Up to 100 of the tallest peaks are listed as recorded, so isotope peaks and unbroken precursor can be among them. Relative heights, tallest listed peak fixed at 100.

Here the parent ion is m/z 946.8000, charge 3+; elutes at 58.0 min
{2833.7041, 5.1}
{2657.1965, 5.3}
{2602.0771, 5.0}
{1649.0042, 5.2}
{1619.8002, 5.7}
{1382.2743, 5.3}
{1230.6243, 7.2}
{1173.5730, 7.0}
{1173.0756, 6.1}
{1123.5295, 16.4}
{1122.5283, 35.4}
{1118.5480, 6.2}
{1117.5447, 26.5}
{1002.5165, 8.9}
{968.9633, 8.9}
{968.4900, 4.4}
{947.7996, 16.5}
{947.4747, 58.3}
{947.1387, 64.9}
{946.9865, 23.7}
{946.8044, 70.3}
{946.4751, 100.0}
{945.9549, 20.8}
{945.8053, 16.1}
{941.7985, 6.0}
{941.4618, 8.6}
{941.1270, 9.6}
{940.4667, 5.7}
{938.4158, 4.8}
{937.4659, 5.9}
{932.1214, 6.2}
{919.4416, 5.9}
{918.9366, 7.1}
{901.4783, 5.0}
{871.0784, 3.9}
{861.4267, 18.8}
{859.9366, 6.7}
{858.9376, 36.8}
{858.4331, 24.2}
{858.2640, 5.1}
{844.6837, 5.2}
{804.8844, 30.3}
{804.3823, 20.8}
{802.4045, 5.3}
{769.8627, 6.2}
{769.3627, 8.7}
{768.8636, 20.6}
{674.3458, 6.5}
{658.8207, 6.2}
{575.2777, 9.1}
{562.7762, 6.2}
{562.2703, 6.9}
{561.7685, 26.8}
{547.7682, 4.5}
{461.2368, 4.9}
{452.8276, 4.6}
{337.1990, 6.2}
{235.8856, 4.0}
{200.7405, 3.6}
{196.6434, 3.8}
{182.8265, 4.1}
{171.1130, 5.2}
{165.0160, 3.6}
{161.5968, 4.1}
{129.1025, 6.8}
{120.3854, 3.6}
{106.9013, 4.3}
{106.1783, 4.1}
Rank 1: GLGHQDTREQPPGYAIDTVQVNGQEK at M+1 (highly likely, 90%)
Elemental formula: C120H189N37O43
Theoretical neutral mass: 2836.3740 Da
Matched intensity: 40%
Bond coverage: 13 of 25
Order taken from the database: G1-L2, G3-Q5, D6-Q10, G13-Y14, G23-K26
Annotation: y1-H2O at 129.1025; b2 at 171.1130; y4 at 461.2368; b10++ at 561.7685; b10++ isotope at 562.2703; b10++ 2nd isotope at 562.7762; y5 at 575.2777; b12++ at 658.8207; y6 at 674.3458; b14++ at 768.8636; b14++ isotope at 769.3627; b14++ 2nd isotope at 769.8627; y7 at 802.4045; b15++ at 804.3823; b15++ isotope at 804.8844; y16++ at 858.4331; y16++ isotope at 858.9376; y8 at 901.4783; p-H2O+++ at 940.4667; b18++ at 968.9633; y9 at 1002.5165; y10 at 1117.5447; y10 isotope at 1118.5480; b10 at 1122.5283; b10 isotope at 1123.5295; y21++ at 1173.0756; y21++ isotope at 1173.5730; y11 at 1230.6243

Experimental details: Sample from Homo sapiens. Sample conditions: strain: K562; material: nuclear fraction; extract: total protein; method: nanoLC-MS/MS Q Exactive Plus, data-dependent. The proteins had been digested by trypsin. MS2 fragmentation method: HCD.